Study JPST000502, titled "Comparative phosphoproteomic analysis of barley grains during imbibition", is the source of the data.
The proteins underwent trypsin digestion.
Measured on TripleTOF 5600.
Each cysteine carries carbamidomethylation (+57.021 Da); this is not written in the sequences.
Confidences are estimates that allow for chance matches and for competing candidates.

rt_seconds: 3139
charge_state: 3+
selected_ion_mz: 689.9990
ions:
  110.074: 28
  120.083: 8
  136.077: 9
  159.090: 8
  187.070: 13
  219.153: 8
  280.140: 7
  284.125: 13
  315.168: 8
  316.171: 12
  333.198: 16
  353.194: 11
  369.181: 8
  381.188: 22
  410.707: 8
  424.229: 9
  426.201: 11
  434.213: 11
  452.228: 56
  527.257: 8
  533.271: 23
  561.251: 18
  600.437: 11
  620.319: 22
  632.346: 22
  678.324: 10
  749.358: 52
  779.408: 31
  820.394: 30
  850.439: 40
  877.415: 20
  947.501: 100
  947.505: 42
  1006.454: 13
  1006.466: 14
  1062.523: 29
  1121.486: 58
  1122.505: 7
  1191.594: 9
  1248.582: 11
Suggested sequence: ATAHAPAEAGEDPAFVEAWK
Conf.: 99%
Modified residues: none
Molecular formula: C93H134N24O30
Mass error: +2.6 ppm
Intensity explained: 84%
Cleavages seen: 13 of 19
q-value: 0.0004
Specificity: one end was not made by the enzyme
Residues the ladder does not order: A1-H4, P6-A7, E17-A18, W19-K20
Ion assignments:
- imm H, 110.074
- imm F, 120.083
- imm W, 159.090
- internal GE, 187.070
- internal AHA, 280.140
- internal DPA, 284.125
- y2-NH3, 316.171
- y2, 333.198
- a4, 353.194
- b4, 381.188
- b9^2, 410.707
- a5, 424.229
- internal PAEAG, 426.201
- b5-H2O, 434.213
- b5, 452.228
- y4, 533.271
- b12^2, 561.251
- b7, 620.319
- y5, 632.346
- b8, 749.358
- y6, 779.408
- b9, 820.394
- y7, 850.439
- b10, 877.415
- y8, 947.501
- b11, 1006.454
- y9, 1062.523
- b12, 1121.486
- y11, 1248.582